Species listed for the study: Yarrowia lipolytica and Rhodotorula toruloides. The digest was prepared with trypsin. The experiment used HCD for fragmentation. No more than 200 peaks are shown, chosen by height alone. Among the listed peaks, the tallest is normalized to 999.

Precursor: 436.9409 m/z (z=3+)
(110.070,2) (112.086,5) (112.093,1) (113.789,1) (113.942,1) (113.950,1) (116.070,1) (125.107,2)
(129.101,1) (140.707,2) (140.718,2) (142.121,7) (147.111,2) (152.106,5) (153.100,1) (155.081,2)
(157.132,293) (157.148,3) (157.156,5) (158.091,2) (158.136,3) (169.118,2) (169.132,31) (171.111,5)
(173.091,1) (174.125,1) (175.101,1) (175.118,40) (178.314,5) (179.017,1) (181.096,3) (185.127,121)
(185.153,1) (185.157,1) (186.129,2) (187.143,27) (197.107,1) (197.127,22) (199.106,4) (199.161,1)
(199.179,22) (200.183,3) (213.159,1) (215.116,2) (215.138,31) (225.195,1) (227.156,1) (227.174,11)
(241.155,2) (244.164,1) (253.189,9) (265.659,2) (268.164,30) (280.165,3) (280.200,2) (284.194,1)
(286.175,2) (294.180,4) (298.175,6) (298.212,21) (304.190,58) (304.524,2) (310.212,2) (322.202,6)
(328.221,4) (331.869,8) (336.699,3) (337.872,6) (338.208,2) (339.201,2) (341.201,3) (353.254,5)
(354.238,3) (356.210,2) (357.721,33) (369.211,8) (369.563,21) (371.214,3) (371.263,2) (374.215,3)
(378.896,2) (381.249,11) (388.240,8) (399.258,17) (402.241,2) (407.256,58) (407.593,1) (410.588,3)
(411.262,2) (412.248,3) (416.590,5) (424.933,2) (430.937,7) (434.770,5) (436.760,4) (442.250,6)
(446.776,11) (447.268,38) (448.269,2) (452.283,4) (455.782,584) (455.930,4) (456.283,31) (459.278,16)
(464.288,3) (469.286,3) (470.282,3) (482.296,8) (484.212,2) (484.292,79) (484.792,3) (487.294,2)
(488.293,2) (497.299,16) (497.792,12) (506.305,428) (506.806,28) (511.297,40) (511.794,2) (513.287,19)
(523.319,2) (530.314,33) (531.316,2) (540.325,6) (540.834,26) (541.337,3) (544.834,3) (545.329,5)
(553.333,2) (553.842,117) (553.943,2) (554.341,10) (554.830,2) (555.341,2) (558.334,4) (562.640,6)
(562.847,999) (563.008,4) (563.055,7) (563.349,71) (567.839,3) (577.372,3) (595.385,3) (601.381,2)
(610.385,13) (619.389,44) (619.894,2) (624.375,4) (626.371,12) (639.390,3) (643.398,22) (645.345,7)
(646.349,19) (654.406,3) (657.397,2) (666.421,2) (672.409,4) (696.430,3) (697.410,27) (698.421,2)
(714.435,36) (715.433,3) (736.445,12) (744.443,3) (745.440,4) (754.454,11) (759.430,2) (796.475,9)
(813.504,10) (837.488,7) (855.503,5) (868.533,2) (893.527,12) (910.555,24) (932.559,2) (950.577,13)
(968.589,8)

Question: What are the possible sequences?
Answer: ALLTPVAIAAGRR (confident, 99%)

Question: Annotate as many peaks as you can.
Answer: 112.086 imm(R-NH3), 157.132 a2, 158.091 y1-NH3, 169.132 PV-CO internal, 171.111 VA internal, 175.118 y1, 181.096 TP-H2O internal, 185.127 b2, 186.129 b2 isotope, 187.143 LT-CO internal, 197.127 PV internal, 199.106 TP internal, 199.179 LL-CO internal, 200.183 LL-CO internal isotope, 215.138 LT internal, 227.174 LL internal, 265.659 y5^2, 268.164 PVA internal, 280.165 TPV-H2O internal, 280.200 b3-H2O, 284.194 VAI internal, 298.175 TPV internal, 298.212 b3, 310.212 LLT-H2O internal, 322.202 y6^2, 328.221 LLT internal, 337.872 y10^3, 338.208 y10^3 isotope, 357.721 y7^2, 369.211 TPVA internal, 371.214 y3-NH3, 371.263 a4, 381.249 b4-H2O, 388.240 y3, 399.258 b4, 407.256 y8^2, 411.262 LTPV internal, 430.937 p-H2O^3, 442.250 y4-NH3, 447.268 y9-NH3^2, 452.283 PVAIA internal, 455.782 y9^2, 456.283 y9^2 isotope, 459.278 y4, 497.299 y10-H2O^2, 497.792 y10-NH3^2, 506.305 y10^2, 506.806 y10^2 isotope, 513.287 y5-NH3, 523.319 PVAIAA internal, 530.314 y5, 531.316 y5 isotope, 553.842 y11-H2O^2, 554.341 y11-H2O^2 isotope, 562.847 y11^2, 563.349 y11^2 isotope, 577.372 b6-H2O, 595.385 b6, 610.385 y12-H2O^2, 619.389 y12^2, 619.894 y12^2 isotope, 626.371 y6-NH3, 643.398 y6, 666.421 b7, 697.410 y7-NH3, 714.435 y7, 715.433 y7 isotope, 796.475 y8-NH3, 813.504 y8, 893.527 y9-NH3, 910.555 y9